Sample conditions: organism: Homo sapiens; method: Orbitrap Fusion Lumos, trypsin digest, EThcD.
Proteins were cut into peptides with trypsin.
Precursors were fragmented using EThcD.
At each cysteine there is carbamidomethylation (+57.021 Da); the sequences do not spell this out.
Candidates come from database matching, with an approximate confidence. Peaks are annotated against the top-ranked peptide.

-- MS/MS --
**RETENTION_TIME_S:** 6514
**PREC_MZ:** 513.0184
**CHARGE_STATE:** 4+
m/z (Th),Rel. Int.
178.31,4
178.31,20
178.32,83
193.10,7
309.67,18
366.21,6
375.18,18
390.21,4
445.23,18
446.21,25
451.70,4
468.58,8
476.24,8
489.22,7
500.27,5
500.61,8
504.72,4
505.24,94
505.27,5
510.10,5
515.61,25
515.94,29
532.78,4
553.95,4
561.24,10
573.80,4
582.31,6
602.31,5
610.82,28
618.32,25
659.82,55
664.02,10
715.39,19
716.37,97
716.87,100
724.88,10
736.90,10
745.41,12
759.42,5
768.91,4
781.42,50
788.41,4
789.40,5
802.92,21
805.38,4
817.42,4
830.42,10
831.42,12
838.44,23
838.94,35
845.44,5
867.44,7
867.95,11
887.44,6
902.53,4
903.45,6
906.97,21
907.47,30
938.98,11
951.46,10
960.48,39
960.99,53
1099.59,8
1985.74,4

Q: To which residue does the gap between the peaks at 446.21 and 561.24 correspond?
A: The residue matching the gap of 115.03 is aspartate (D), residue mass 115.03.

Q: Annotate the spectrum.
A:
- y(3), 390.21
- y(4), 505.24
- y(5), 618.32
- y(5)++, 309.67
- y(6)++, 366.21
- y(8), 903.45
- z(4), 489.22
- z(5), 602.31
- z(6), 715.39
- z(7), 830.42
- z(8), 887.44
- z(10), 1099.59
- z(13)++, 745.41
- z(14)++, 802.92
- z(15)++, 838.44
- z(16)++, 906.97
- b(10)++, 573.80
- b(12)++, 659.82
- b(13)++, 716.37
- b(14)+++, 515.61
- b(15)+++, 553.95
- c(3), 375.18
- c(4), 446.21
- c(5), 561.24
- c(7), 788.41
- c(8), 951.46
- c(8)++, 476.24
- c(9)++, 532.78
- c(10)++, 582.31
- c(11)++, 610.82
- c(13)++, 724.88
- c(14)++, 781.42
- c(15)++, 838.94
- c(16)++, 867.44
- c(17)++, 960.48
- z(7)+H, 831.42
- a(2), 193.10
- b(14)+++ 13C, 515.94
- b(13)++ 13C, 716.87
- c(16)++ 13C, 867.95
- z(16)++ 13C, 907.47
- c(17)++ 13C, 960.99

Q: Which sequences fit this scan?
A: GYHADKVYLVGDIIDGWK (very high, 99%)